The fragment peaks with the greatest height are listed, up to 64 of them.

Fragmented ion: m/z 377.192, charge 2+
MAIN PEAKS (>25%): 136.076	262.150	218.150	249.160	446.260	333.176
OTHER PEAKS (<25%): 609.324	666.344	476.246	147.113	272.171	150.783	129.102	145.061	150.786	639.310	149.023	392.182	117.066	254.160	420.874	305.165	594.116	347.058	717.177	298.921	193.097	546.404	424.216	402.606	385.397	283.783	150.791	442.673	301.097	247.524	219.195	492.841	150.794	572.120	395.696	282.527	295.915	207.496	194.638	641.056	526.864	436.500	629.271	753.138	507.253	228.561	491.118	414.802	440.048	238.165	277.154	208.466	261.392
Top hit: SGYLDAK, probability 99%
Calculated monoisotopic mass: 752.3705 Da
Explained intensity: 38%
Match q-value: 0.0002
Residues the ladder does not order: none
Ion assignments:
y1: 147.113
y2: 218.150
y3: 333.176
y4: 446.260
y5: 609.324
y5 2+: 305.165
y6: 666.344
b2: 145.061
y1-H2O: 129.102
a2: 117.066
int(YLD): 392.182
imm Y: 136.076

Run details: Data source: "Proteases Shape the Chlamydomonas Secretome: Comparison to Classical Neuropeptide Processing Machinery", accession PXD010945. The sample derives from Chlamydomonas reinhardtii. The sample: material: soluble secretome of mating gametes; extract: SDS-PAGE gel slice, tryptic digest. Protein digestion was performed with trypsin. The mass spectrometer was Orbitrap Fusion.